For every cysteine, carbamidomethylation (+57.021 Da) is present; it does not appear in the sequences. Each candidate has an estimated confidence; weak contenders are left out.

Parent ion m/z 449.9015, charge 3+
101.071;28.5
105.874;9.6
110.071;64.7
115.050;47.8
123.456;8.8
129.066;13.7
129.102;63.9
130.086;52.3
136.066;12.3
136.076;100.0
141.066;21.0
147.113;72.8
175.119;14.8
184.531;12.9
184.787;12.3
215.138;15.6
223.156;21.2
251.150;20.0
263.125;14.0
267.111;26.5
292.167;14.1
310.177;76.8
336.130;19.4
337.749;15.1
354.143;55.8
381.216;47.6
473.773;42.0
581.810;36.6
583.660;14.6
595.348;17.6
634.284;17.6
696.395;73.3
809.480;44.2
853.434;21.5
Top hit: GGASEHITTLAYK, 99%
Chemical formula: C59H94N16O20 | Theoretical neutral mass: 1346.6830 Da | Mass error: -0.3 ppm | Backbone bonds with an ion: 9 of 12 | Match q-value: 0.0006 | From protein: Complement component C8 beta chain (C8B, A0A6J2C621) | Protein positions: 429-441 | Taxon: Zalophus californianus | Measured neutral mass: 1346.683 Da | Residues whose order the peaks leave open: S4-E5, T9-L10
Explained peaks: 136.076 imm. Y | 310.177 y2 | 696.395 y6 | 147.113 y1 | 110.071 imm. H | 129.102 y1-H2O | 354.143 SEH internal | 130.086 y1-NH3 | 115.050 b2 | 381.216 y3 | 809.480 y7 | 473.773 y8^2+ | 581.810 y10^2+ | 101.071 GA-CO internal | 267.111 EH internal | 223.156 HI-CO internal | 251.150 HI internal | 336.130 SEH-H2O internal | 595.348 y5 | 215.138 IT internal | 292.167 y2-H2O | 129.066 GA internal

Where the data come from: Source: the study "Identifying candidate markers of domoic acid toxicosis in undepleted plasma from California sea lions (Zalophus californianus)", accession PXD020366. Species sampled: Zalophus californianus. Re-analysis of undepleted plasma from California sea lions with or without chronic domoic acid toxicosis, to find candidate protein markers of the disease. 31 plasma samples (14 with toxicosis, 17 without) were analysed in randomized order by label-free shotgun proteomics, with a pooled sample as technical replicate. The sample: material: plasma, undepleted. Digestion was done with trypsin. Instrument used: Orbitrap Fusion Lumos.